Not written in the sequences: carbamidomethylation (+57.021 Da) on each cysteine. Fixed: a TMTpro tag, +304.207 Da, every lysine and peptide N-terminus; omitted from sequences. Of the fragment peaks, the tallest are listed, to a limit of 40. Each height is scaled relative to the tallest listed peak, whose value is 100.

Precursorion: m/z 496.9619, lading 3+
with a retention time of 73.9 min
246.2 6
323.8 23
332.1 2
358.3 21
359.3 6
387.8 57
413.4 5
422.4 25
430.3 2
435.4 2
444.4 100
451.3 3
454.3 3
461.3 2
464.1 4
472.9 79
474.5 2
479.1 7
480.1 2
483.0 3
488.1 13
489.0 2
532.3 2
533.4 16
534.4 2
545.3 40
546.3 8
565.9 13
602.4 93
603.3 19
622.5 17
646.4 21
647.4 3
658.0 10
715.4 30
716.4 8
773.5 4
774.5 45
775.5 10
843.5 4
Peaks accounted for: 246.2 [y2+ +AR] | 545.3 [y5+ +GEL] | 602.4 [y6+ +G] | 715.4 [y7+ +L] | 358.3 [y7++] | 843.5 [y8+ +Q] | 422.4 [y8++] | 479.1 [y9++ +L] | 533.4 [b2+ +DL] | 646.4 [b3+ +L] | 323.8 [b3++] | 774.5 [b4+ +Q] | 387.8 [b4++] | 444.4 [b5++ +L] | 472.9 [b6++ +G] | 565.9 [b8++ +GE] | 622.5 [b9++ +L] | 658.0 [b10++ +A] | 435.4 [b5-H2O++] | 534.4 [b2+ isotope] | 546.3 [y5+ isotope] | 603.3 [y6+ isotope] | 647.4 [b3+ isotope] | 716.4 [y7+ isotope] | 775.5 [b4+ isotope]
Proposed peptides:
#1 DLLQLGGELAR	0.99
PTMs: only the fixed ones; Chemical formula: C59[13C]7H114N16[15N]2O20; Calculated monoisotopic mass: 1487.8632 Da; Precursor mass error: +0.4 ppm; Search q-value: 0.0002; Precursor neutral mass: 1487.864 Da; Order not fixed by the main ion series: D1-L2, G7-E8

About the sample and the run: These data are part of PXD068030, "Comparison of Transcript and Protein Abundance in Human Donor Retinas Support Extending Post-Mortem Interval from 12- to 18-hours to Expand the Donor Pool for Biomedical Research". The sample was taken from Homo sapiens. Peptides were produced with trypsin as the protease. Instrument: Orbitrap Eclipse, CID. Fragments were measured at unit resolution, so match them within 0.5 m/z.